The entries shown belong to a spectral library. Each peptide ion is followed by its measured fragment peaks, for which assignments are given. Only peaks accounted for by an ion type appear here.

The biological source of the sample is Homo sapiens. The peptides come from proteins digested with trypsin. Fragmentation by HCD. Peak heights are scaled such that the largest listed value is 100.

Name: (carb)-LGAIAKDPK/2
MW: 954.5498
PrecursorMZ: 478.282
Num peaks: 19
129.102 36 a1
130.086 5 y1-NH3
147.113 16 y1
157.097 7 b1
200.139 4 int AK
214.118 17 b2
226.155 15 y2-H2O
242.150 5 int GAI
244.165 100 y2
285.155 22 b3
313.186 4 int GAIA
315.166 7 int AKD
398.238 10 b4
428.250 7 int IAKD
469.278 4 b5
558.323 9 y5
695.373 6 b7-NH3
712.398 39 b7
799.467 12 y8
Confidence: 99%

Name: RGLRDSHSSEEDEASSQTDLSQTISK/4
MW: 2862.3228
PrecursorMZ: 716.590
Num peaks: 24
129.102 7 y1-H2O
216.099 6 int SQ
234.145 21 y2
347.229 18 y3
448.278 10 y4
457.206 28 b12^3
500.222 7 b13^3
563.272 10 b10^2
576.336 8 y5
598.348 6 b5
627.793 11 b11^2
663.369 44 y6
685.307 100 b12^2
749.830 67 b13^2
776.458 25 y7
776.837 8 b14-NH3^2
785.347 52 b14^2
819.860 29 b15-H2O^2
820.354 35 b15-NH3^2
828.868 8 b15^2
863.368 18 b16-H2O^2
891.482 27 y8
992.532 23 y9
1044.451 20 b19^2
Confidence: 99%

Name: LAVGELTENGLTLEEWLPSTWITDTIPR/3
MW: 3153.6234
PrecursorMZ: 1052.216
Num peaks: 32
159.091 47 imm W
175.119 6 y1
185.128 3 b2
187.143 4 int LT-CO
197.127 2 int LT-H2O
215.139 8 int LT
243.134 8 int EL
255.145 13 y2-NH3
259.091 4 int EE
268.129 8 int VGE-H2O
272.172 25 y2
286.139 7 int VGE
288.134 7 int TW
300.154 3 int GEL
385.255 4 y3
472.218 6 int PSTW
486.302 29 y4
585.303 3 int PSTWI
601.328 3 y5
702.375 21 y6
813.426 2 b8
815.458 14 y7
984.493 3 b10
1001.542 14 y8
1097.578 3 b11
1102.582 3 y9
1180.619 9 b12-H2O
1181.603 8 b12-NH3
1189.613 10 y10
1268.654 7 y11-H2O
1286.670 100 y11
1399.763 7 y12
Confidence: 99%